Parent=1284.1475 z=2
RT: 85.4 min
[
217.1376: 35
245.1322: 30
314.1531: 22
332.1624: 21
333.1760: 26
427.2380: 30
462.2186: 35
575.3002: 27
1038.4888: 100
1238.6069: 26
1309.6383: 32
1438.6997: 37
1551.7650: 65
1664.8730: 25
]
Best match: MISLQSDQLLEATVGQFMIEADK
Confidence in the match: firm
Modifications: none
Formula: C111H183N27O38S2
Calculated mass: 2566.2659 Da
Intensity explained: 100%
Bond coverage: 11 of 22
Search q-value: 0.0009
From protein: Cyclic di-AMP receptor B (darB, O31698)
Precursor neutral mass: 2566.280 Da
Order not fixed by the main ion series: M1-I2, L4-Q8, T13-V14, G15-M18, A21-K23
Peak annotations:
[
217.1376: 35 = a2
245.1322: 30 = b2
314.1531: 22 = b3-H2O
332.1624: 21 = b3
333.1760: 26 = y3
427.2380: 30 = b4-H2O
462.2186: 35 = y4
575.3002: 27 = y5
1038.4888: 100 = y9
1238.6069: 26 = y11
1309.6383: 32 = y12
1438.6997: 37 = y13
1551.7650: 65 = y14
1664.8730: 25 = y15
]

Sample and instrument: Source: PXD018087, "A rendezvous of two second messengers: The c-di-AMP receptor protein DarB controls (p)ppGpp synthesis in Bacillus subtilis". The biological material was derived from Bacillus subtilis subsp. subtilis str. 168. The peptides result from digestion with trypsin. Fragmentation: HCD.